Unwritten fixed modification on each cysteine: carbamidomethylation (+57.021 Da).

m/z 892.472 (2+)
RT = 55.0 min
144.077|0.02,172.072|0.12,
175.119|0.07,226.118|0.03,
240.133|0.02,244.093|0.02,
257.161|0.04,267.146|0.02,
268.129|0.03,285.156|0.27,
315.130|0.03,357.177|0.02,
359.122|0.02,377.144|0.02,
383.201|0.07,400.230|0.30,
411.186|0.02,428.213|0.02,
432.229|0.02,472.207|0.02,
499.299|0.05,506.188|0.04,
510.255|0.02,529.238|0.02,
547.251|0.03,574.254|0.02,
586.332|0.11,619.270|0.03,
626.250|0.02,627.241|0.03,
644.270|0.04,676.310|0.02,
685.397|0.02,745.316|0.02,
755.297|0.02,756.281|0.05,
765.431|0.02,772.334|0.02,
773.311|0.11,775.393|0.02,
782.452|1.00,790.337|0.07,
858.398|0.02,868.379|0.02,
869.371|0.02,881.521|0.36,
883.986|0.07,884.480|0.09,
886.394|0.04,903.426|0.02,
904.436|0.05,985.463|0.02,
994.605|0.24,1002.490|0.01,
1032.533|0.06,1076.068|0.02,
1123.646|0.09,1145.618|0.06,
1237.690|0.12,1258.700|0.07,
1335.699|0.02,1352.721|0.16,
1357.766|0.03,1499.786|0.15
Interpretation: NGLFDNEIVPVSVPQR (99%)
Elemental formula: C79H126N22O25
Monoisotopic mass: 1782.9264 Da
Bonds covered: 13 of 15
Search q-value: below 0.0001
Neutral mass: 1782.929 Da
Peak assignments: 144.077 -> a_2+, 172.072 -> b_2+, 175.119 -> y_1+, 226.118 -> int. PQ, 244.093 -> int. NE, 257.161 -> a_3+, 267.146 -> b_3-H2O+, 268.129 -> b_3-NH3+, 285.156 -> b_3+, 357.177 -> int. NEI, 359.122 -> int. DNE, 377.144 -> int. FDN, 383.201 -> y_3-NH3+, 400.230 -> y_3+, 432.229 -> b_4+, 472.207 -> int. DNEI, 499.299 -> y_4+, 506.188 -> int. FDNE, 529.238 -> b_5-H2O+, 547.251 -> b_5+, 586.332 -> y_5+, 644.270 -> b_6-NH3+, 685.397 -> y_6+, 765.431 -> y_7-NH3+, 773.311 -> b_7-NH3+, 782.452 -> y_7+, 790.337 -> b_7+, 881.521 -> y_8+, 886.394 -> b_8-NH3+, 903.426 -> b_8+, 985.463 -> b_9-NH3+, 994.605 -> y_9+, 1002.490 -> b_9+, 1123.646 -> y_10+, 1237.690 -> y_11+, 1335.699 -> y_12-NH3+, 1352.721 -> y_12+, 1499.786 -> y_13+

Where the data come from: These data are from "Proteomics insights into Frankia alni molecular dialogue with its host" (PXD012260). The biological source of the sample is Frankia alni ACN14a. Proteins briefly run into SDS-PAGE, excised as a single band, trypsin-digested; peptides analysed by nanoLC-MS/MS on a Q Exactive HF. Experimental condition: strain: ACN14a. Digest: trypsin.